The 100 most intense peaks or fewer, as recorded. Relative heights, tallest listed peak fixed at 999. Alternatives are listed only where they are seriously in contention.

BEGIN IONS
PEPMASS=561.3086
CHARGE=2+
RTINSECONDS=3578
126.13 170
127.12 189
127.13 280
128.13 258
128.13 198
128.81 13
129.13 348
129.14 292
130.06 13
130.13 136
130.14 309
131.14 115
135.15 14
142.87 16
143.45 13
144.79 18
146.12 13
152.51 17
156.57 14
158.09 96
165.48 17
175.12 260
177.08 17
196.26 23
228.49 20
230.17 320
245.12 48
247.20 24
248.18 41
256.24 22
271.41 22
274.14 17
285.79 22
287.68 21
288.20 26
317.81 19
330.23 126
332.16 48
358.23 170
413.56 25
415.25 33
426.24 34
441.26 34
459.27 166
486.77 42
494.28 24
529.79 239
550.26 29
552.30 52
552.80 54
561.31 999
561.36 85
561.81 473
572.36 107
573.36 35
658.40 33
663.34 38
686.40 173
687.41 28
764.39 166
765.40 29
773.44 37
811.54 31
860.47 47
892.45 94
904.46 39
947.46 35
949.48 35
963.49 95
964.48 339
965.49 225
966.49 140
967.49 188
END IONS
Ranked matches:
  (tmt)-QTLNSSSR, 0.99
Elemental formula: C42[13C]4H81N14[15N]O17
Cleavages seen: 7 of 7
Precursor neutral mass: 1120.603 Da
Order not shown by the fragments: none
Marked peaks:
126.13 → reporter
127.12 → reporter
127.13 → reporter
128.13 → reporter
128.13 → reporter
129.13 → reporter
129.14 → reporter
130.13 → reporter
130.14 → reporter
131.14 → reporter
158.09 → y1-NH3+
175.12 → y1+
230.17 → whole tag
245.12 → y2-NH3+
330.23 → a1+
332.16 → y3-NH3+
358.23 → b1+
441.26 → b2-H2O+
459.27 → b2+
550.26 → y5+
552.30 → prec-H2O++
552.80 → prec-NH3++
561.31 → prec++
561.81 → prec++ M+1
572.36 → b3+
573.36 → b3+ M+1
658.40 → a4+
663.34 → y6+
686.40 → b4+
687.41 → b4+ M+1
764.39 → y7+
765.40 → y7+ M+1
773.44 → b5+
860.47 → b6+

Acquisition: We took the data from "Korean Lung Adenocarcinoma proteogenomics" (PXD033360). Sample from Homo sapiens. The enzyme used for digestion was trypsin. Run on Q Exactive, fragmented with HCD.